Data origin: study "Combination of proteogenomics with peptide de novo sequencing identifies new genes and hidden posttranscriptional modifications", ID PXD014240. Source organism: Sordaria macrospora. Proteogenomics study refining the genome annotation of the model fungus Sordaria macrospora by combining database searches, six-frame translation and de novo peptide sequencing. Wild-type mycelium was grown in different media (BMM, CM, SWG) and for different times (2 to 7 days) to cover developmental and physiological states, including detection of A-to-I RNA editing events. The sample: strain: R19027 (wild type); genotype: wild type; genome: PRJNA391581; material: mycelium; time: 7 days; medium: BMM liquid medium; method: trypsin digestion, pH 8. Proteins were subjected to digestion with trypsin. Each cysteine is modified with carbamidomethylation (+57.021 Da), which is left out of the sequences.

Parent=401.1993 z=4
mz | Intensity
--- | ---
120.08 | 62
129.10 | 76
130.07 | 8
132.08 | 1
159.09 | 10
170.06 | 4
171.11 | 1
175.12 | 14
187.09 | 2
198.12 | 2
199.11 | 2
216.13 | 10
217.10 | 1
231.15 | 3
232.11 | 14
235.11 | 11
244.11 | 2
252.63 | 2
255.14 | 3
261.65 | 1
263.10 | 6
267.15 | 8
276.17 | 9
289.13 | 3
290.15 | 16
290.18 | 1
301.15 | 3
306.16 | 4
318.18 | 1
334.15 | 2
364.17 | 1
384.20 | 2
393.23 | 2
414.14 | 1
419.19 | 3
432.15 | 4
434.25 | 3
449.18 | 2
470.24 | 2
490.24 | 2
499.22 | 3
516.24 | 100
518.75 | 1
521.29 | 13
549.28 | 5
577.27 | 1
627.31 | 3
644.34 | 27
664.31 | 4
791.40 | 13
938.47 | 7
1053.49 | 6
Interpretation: SKWFDFFKPEDR, probability 0.98
Modifications: none
Explained intensity: 69%
Protein match: Uncharacterized protein (SMACR_08289, A0A8S8ZPF2)
Residues: 538-549
Ions assigned: 175.12 y1+ | 290.15 y2+ | 419.19 y3+ | 516.24 y4+ | 644.34 y5+ | 791.40 y6+ | 938.47 y7+ | 1053.49 y8+ | 216.13 b2+ | 549.28 b4+ | 664.31 b5+ | 499.22 y4-NH3+ | 627.31 y5-NH3+ | 518.75 y8-NH3++ | 198.12 b2-H2O+ | 199.11 b2-NH3+ | 384.20 b3-H2O+ | 521.29 a4+ | 235.11 FD-CO internal | 263.10 FD internal | 276.17 FK internal | 306.16 WF-CO internal | 334.15 WF internal | 449.18 WFD internal | 577.27 KWFD internal | 120.08 Imm-F | 159.09 Imm-W